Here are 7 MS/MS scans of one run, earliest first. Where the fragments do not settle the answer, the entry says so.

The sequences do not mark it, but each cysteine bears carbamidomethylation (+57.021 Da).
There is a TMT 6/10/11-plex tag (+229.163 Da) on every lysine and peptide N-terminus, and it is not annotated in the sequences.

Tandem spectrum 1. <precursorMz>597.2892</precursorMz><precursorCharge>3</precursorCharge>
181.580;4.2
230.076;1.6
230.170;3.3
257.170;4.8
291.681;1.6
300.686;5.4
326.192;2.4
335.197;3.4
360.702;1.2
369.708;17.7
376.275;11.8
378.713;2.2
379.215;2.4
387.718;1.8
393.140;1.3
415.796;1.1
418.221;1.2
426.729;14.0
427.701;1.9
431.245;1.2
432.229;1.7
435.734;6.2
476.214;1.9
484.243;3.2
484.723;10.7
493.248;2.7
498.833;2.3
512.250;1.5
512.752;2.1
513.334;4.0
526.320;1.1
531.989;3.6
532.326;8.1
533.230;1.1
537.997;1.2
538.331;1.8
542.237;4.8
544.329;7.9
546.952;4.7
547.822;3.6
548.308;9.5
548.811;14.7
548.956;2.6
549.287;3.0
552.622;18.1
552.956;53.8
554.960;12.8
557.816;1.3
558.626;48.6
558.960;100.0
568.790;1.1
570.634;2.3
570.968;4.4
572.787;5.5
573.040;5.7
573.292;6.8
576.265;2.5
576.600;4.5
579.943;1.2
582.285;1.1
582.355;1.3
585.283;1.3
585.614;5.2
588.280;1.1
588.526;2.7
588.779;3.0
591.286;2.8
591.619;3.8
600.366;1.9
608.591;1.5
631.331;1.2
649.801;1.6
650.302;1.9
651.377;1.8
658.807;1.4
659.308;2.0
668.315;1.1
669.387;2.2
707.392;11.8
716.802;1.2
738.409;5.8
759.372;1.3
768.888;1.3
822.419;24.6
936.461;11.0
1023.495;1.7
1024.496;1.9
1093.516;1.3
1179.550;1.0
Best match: SNIYN[Deamidated]NSS[Phospho]SHK
Assignment confidence: very likely, 85%
Elemental formula: C67[13C]8H119N18[15N]2O28P
Precursor error: +0.5 ppm
Interpreted peaks: 230.170 = tag ion, 257.170 = y2++, 291.681 = y3-H2O++, 300.686 = y3++, 335.197 = y4-H3PO4++, 376.275 = y1, 378.713 = y5-H3PO4++, 393.140 = int(YN[Deamidated]N), 427.701 = y5++, 431.245 = b2, 435.734 = y6-H3PO4++, 476.214 = y6-NH3++, 484.723 = y6++, 493.248 = y7-H3PO4++, 513.334 = y2, 526.320 = b3-H2O, 533.230 = y7-H2O++, 542.237 = y7++, 544.329 = b3, 582.355 = y3-H2O, 591.286 = parent-H2O+++, 591.619 = parent-NH3+++, 600.366 = y3, 658.807 = b10-H3PO4++, 659.308 = b10-H3PO4++ 13C, 669.387 = y4-H3PO4, 707.392 = b4, 822.419 = b5, 936.461 = b6, 1023.495 = b7, 1024.496 = b7 13C, 1179.550 = b9-H3PO4

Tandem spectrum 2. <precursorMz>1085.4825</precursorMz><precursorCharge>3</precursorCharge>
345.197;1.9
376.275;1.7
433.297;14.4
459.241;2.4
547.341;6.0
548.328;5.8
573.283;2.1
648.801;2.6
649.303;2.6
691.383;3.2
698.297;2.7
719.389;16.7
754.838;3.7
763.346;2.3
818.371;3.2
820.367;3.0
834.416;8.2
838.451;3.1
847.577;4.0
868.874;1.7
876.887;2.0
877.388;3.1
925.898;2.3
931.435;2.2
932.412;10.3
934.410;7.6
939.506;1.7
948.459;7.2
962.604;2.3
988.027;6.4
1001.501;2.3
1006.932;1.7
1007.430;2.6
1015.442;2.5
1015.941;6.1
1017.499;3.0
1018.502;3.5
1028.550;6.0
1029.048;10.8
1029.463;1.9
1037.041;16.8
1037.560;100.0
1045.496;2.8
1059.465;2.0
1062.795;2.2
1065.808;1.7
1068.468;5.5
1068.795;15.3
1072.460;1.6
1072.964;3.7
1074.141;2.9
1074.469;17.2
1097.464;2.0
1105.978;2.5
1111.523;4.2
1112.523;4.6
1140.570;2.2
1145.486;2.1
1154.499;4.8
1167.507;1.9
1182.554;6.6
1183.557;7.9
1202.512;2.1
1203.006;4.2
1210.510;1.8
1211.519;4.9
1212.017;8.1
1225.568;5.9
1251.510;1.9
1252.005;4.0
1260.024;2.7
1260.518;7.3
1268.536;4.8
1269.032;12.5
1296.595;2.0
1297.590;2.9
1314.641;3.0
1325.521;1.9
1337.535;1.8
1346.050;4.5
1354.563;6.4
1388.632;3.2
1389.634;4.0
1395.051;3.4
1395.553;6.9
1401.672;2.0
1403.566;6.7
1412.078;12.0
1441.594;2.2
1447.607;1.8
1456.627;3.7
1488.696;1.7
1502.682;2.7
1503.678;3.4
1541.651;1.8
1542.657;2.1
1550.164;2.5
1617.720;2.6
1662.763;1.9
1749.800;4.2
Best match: DNNMNNIHNNNNNNYNYNN[Deamidated]GDNGK
Assignment confidence: near certain, 98%
Elemental formula: C125[13C]8H198N42[15N]2O50S
Precursor error: +0.7 ppm
Interpreted peaks: 345.197 = b1, 376.275 = y1, 433.297 = y2, 459.241 = b2, 547.341 = y3, 573.283 = b3, 648.801 = b9++, 649.303 = b9++ 13C, 719.389 = y5, 818.371 = b5, 834.416 = y6, 876.887 = b13++, 877.388 = b13++ 13C, 931.435 = y7-NH3, 932.412 = b6, 948.459 = y7, 1006.932 = b15-NH3++, 1007.430 = b15-NH3++ 13C, 1015.442 = b15++, 1017.499 = a7, 1018.502 = a7 13C, 1045.496 = b7, 1072.460 = b16++, 1072.964 = b16++ 13C, 1111.523 = y8, 1112.523 = y8 13C, 1145.486 = b17-NH3++, 1182.554 = b8, 1183.557 = b8 13C, 1202.512 = b18-NH3++, 1203.006 = b18-NH3++ 13C, 1225.568 = y9, 1260.024 = b19-NH3++, 1260.518 = b19-NH3++ 13C, 1268.536 = b19++, 1269.032 = b19++ 13C, 1296.595 = b9, 1297.590 = b9 13C, 1346.050 = b21-NH3++, 1354.563 = b21++, 1388.632 = y10, 1389.634 = y10 13C, 1502.682 = y11, 1503.678 = y11 13C

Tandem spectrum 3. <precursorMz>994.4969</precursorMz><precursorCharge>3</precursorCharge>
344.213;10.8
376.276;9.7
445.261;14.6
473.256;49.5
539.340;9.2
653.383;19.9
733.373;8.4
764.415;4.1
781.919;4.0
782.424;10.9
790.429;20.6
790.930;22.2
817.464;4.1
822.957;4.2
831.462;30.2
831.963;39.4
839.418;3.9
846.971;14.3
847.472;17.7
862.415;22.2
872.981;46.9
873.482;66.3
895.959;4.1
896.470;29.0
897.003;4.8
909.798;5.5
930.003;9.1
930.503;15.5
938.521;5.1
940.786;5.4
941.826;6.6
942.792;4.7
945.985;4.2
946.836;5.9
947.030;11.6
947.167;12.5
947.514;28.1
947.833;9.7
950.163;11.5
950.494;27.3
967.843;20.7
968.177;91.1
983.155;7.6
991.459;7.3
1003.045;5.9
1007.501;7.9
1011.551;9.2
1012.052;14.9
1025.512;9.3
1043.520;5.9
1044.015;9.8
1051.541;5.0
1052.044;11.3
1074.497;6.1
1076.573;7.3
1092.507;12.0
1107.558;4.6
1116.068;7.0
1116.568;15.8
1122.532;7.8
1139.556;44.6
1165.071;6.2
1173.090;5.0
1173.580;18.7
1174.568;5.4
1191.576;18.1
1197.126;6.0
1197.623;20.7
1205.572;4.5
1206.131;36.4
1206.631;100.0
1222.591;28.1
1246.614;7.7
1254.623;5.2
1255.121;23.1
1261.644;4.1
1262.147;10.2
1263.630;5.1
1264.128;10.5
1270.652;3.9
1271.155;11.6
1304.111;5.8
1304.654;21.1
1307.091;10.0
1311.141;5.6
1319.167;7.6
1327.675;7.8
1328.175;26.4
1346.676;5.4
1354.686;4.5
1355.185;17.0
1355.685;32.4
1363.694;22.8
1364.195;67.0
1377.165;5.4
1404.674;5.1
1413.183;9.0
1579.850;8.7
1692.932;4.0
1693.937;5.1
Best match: NEPYEETVIKT[Phospho]NENENYK
Assignment confidence: near certain, 99%
Elemental formula: C119[13C]12H205N27[15N]3O46P
Precursor error: +0.4 ppm
Interpreted peaks: 344.213 = b1, 376.276 = y1, 445.261 = a2, 473.256 = b2, 539.340 = y2, 653.383 = y3, 733.373 = b4, 764.415 = y4-H2O, 782.424 = y4, 790.429 = y9-H3PO4++, 790.930 = y9-H3PO4++ 13C, 822.957 = b10-NH3++, 831.462 = b10++, 831.963 = b10++ 13C, 839.418 = y9++, 846.971 = y10-H3PO4++, 847.472 = y10-H3PO4++ 13C, 862.415 = b5, 872.981 = b11-H3PO4++, 873.482 = b11-H3PO4++ 13C, 895.959 = y10++, 896.470 = y5, 930.003 = b12-H3PO4++, 930.503 = b12-H3PO4++ 13C, 947.030 = y12-H3PO4++, 991.459 = b6, 1007.501 = y6-H2O, 1011.551 = y13-H3PO4++, 1012.052 = y13-H3PO4++ 13C, 1025.512 = y6, 1043.520 = b13++, 1044.015 = b13++ 13C, 1051.541 = b14-H3PO4++, 1052.044 = b14-H3PO4++ 13C, 1074.497 = b7-H2O, 1092.507 = b7, 1116.068 = b15-H3PO4++, 1116.568 = b15-H3PO4++ 13C, 1122.532 = y7-NH3, 1139.556 = y7, 1173.090 = b16-H3PO4++, 1191.576 = b8, 1206.131 = y16-H3PO4++, 1206.631 = y16-H3PO4++ 13C, 1222.591 = y8-H3PO4, 1246.614 = y16-NH3++, 1254.623 = b17-H3PO4++, 1255.121 = y16++, 1270.652 = y17-H3PO4++, 1271.155 = y17-H3PO4++ 13C, 1304.654 = b9, 1579.850 = y9-H3PO4, 1692.932 = y10-H3PO4, 1693.937 = y10-H3PO4 13C

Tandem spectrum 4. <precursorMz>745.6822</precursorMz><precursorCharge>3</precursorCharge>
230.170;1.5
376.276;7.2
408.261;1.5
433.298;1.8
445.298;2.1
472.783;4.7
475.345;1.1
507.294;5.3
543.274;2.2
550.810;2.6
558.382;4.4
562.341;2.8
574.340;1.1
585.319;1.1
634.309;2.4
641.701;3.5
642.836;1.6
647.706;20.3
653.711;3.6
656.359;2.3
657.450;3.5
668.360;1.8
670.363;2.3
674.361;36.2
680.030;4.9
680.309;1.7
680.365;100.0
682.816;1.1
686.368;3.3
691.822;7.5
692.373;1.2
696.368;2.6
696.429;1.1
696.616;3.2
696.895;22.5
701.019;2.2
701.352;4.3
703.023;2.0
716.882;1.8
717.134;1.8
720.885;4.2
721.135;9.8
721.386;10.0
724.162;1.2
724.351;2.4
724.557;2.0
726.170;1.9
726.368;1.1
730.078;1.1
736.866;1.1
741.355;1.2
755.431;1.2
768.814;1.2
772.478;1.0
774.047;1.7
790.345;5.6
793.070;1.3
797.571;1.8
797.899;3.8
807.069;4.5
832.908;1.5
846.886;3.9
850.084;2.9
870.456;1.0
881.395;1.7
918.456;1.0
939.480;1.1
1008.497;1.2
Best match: NKNES[Phospho]SS[Phospho]DVLS[Phospho]K
Assignment confidence: very likely, 90%
Close rivals: NKNES[Phospho]S[Phospho]SDVLS[Phospho]K, long shot, 5%
The fragments leave the site open.
Elemental formula: C76[13C]12H153N19[15N]3O38P3
Precursor error: +0.2 ppm
Interpreted peaks under the best match: 230.170 = tag ion, 376.276 = y1, 408.261 = b3++, 445.298 = y2-H3PO4, 472.783 = b4++, 507.294 = b5-H3PO4++, 543.274 = y2, 550.810 = b6-H3PO4++, 558.382 = y3-H3PO4, 634.309 = b7-H3PO4++, 656.359 = y3, 657.450 = y4-H3PO4, 691.822 = b8-H3PO4++, 741.355 = b9-H3PO4++, 755.431 = y4, 772.478 = y5-H3PO4, 790.345 = b9++, 797.899 = b10-H3PO4++, 846.886 = b10++, 870.456 = y5, 881.395 = b11-H3PO4++, 939.480 = y6-H3PO4

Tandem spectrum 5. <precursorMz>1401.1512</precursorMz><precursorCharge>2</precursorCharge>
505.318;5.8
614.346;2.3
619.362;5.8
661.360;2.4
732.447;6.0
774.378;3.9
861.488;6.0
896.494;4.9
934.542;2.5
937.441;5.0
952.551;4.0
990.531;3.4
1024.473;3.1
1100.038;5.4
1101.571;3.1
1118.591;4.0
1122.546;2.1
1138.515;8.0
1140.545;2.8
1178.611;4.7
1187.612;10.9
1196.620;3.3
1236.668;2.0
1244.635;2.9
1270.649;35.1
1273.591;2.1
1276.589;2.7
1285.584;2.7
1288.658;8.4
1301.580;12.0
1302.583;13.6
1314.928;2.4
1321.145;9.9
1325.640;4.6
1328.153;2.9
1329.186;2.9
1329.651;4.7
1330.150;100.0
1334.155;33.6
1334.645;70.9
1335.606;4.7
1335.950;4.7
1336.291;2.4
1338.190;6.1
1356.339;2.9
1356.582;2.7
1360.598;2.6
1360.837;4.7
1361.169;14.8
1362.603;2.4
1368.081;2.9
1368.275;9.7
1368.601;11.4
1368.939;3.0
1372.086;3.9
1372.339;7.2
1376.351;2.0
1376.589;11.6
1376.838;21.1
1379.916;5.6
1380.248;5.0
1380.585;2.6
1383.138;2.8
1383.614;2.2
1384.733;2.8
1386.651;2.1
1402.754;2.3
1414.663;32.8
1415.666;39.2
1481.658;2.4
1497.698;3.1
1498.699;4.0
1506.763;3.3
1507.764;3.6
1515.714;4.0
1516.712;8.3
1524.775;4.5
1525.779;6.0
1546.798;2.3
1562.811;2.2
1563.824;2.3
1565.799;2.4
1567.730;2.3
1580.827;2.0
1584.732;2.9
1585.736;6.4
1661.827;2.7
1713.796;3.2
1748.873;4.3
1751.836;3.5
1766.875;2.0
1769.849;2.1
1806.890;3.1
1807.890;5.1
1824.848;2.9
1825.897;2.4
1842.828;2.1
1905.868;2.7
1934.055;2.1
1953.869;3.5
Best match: QQQCYSNYITS[Phospho]QEEINEK as its M+1 isotope
Assignment confidence: near certain, 99%
Elemental formula: C110[13C]8H185N28[15N]2O44PS
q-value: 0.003
Interpreted peaks: 505.318 = y2, 614.346 = b3, 619.362 = y3, 732.447 = y4, 774.378 = b4, 861.488 = y5, 937.441 = b5, 990.531 = y6, 1024.473 = b6, 1101.571 = y7-NH3, 1118.591 = y7, 1138.515 = b7, 1187.612 = y8-H3PO4, 1273.591 = a8, 1285.584 = y8, 1288.658 = y9-H3PO4, 1301.580 = b8, 1302.583 = b8 13C, 1414.663 = b9, 1415.666 = b9 13C, 1497.698 = b10-H2O, 1498.699 = b10-H2O 13C, 1515.714 = b10, 1516.712 = b10 13C, 1584.732 = b11-H3PO4, 1585.736 = b11-H3PO4 13C

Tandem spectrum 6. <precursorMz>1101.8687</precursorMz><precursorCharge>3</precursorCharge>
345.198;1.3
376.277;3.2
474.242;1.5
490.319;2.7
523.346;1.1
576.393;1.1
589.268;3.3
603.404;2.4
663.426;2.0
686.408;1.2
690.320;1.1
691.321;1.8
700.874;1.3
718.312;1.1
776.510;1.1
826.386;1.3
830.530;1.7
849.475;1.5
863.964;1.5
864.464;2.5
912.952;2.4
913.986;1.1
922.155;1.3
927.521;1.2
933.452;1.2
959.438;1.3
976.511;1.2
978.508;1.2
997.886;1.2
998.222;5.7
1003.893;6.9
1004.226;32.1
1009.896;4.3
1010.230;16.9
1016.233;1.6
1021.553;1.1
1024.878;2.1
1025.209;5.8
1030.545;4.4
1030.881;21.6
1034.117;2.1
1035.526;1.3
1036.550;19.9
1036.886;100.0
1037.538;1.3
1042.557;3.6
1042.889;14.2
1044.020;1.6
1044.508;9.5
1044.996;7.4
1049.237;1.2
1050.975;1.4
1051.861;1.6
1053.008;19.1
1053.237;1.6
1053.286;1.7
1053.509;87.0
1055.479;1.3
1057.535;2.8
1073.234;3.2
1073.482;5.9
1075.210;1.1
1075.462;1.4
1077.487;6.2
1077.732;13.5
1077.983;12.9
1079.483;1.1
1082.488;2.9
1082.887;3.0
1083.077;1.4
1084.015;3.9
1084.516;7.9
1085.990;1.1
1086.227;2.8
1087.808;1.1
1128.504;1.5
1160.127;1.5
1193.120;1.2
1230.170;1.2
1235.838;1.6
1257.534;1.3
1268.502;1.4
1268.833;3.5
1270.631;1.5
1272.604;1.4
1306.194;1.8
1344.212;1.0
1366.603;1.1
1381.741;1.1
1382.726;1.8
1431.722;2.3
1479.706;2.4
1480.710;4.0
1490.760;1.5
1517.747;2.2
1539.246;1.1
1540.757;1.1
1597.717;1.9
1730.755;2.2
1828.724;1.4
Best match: DIS[Phospho]NERNIIDKNS[Phospho]ENS[Phospho]LSLSK
Assignment confidence: likely, 80%
Interpreted peaks: 345.198 = b1, 376.277 = y1, 576.393 = y3, 663.426 = y4, 776.510 = y5, 863.964 = y11-H3PO4++, 864.464 = y11-H3PO4++ 13C, 912.952 = y11++, 1381.741 = b10-H3PO4, 1479.706 = b10, 1480.710 = b10 13C

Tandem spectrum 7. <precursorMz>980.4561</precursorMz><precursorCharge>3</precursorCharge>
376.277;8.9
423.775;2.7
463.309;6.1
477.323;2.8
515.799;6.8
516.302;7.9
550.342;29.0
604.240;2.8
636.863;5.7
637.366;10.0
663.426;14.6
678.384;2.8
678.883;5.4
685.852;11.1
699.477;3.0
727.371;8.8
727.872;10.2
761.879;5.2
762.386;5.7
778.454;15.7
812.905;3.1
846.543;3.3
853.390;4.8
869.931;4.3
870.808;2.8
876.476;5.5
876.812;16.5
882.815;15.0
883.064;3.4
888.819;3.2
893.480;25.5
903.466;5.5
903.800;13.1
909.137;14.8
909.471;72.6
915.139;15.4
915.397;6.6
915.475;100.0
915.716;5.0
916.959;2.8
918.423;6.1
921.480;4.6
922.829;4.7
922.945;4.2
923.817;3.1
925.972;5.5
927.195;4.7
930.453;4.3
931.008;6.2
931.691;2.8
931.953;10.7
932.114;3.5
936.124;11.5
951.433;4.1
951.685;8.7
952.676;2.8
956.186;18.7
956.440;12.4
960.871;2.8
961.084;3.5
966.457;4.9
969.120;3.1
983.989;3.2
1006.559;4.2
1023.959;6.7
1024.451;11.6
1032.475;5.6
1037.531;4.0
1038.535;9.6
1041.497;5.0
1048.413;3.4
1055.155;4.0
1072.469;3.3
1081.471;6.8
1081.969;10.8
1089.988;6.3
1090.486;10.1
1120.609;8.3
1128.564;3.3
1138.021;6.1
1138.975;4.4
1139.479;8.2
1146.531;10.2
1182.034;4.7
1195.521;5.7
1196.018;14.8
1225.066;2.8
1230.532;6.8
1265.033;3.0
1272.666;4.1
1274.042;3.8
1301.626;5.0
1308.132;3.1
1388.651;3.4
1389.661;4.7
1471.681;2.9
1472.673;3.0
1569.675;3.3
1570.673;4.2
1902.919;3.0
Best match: RISIFS[Phospho]DLET[Phospho]ST[Phospho]NIDDISSK
Assignment confidence: toss-up, 55%
Close rivals: RISIFS[Phospho]DLET[Phospho]S[Phospho]TNIDDISSK, toss-up, 40%
The fragments leave the site open.
Interpreted peaks under the best match: 376.277 = y1, 423.775 = b5++, 463.309 = y2, 515.799 = b7-H3PO4++, 516.302 = b7-H3PO4++ 13C, 550.342 = y3, 636.863 = b9-H3PO4++, 663.426 = y4, 685.852 = b9++, 699.477 = b4, 727.371 = b10-H3PO4++, 727.872 = b10-H3PO4++ 13C, 778.454 = y5, 846.543 = b5, 893.480 = y6, 918.423 = b13-H3PO4++, 1006.559 = y7, 1032.475 = b15-H3PO4++, 1089.988 = b16-H3PO4++, 1090.486 = b16-H3PO4++ 13C, 1120.609 = y8, 1128.564 = b7, 1138.975 = b16++, 1139.479 = b16++ 13C, 1146.531 = b17-H3PO4++, 1195.521 = b17++, 1196.018 = b17++ 13C, 1274.042 = b19-NH3++, 1301.626 = y9, 1388.651 = y10, 1389.661 = y10 13C, 1471.681 = y11-H3PO4, 1472.673 = y11-H3PO4 13C, 1569.675 = y11, 1570.673 = y11 13C

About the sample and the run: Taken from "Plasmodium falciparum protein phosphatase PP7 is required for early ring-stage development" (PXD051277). The sample derives from Plasmodium falciparum 3D7. Sample details: strain: 3D7 DiCre PP7-HA:loxP; material: schizonts (saponin-lysed parasite pellet); medium: RPMI 1640 with Albumax II in human erythrocytes; extract: SMOAC phosphopeptide enrichment, basic reversed-phase fractionation; tmt channels: vehicle (DMSO) vs rapamycin-induced PP7 disruption, 5 each; fraction: fraction 4. The enzyme used for digestion was trypsin. Mass spectrometer Orbitrap Eclipse, fragmentation CID.